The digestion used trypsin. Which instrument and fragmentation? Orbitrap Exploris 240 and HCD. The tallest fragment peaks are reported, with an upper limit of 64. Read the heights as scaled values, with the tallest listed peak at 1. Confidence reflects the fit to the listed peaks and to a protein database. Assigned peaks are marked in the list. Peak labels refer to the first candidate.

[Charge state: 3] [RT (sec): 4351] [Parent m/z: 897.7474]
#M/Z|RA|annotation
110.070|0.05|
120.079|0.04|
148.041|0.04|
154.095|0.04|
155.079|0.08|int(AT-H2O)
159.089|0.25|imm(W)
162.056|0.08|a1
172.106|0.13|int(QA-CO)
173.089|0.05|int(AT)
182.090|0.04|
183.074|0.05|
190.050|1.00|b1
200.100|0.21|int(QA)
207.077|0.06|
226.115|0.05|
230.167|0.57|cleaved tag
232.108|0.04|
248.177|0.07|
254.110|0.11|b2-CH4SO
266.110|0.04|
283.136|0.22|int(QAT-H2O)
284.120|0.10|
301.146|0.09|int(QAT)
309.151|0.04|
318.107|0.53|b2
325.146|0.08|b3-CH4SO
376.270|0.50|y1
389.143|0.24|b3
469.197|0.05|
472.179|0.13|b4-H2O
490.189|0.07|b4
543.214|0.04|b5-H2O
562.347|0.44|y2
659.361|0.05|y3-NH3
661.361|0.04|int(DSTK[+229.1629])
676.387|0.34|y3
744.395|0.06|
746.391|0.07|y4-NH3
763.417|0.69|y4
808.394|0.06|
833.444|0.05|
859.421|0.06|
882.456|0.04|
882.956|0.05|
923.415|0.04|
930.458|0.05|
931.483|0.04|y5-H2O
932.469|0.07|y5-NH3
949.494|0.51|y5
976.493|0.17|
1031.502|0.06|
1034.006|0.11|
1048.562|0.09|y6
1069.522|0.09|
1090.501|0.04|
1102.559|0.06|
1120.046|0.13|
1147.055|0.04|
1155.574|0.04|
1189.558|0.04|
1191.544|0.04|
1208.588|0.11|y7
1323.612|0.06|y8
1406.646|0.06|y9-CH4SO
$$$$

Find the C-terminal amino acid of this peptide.
K = lysine.

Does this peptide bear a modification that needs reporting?
Yes - acetylation on the N-terminus, oxidation on M1, a TMT 6/10/11-plex tag on K9, oxidation on M10, carbamidomethylation on C12 and a TMT 6/10/11-plex tag on K18.

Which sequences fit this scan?
[+42.0106]-M[+15.9949]QATADSTK[+229.1629]M[+15.9949]DC[+57.0215]VWSNWK[+229.1629]
Confidence: firm, 99%

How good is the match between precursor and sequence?
m/z (calc) = 897.7588; error = -12.6 ppm.

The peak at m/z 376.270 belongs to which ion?
m/z 376.270 is assigned as y1, that is, the last residue (K), charge 1+.

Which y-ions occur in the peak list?
y1, y2, y3, y4, y5, y6, y7 and y8.

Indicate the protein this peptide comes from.
Reticulon (Rtn1, A3QM89), residues 46 to 63.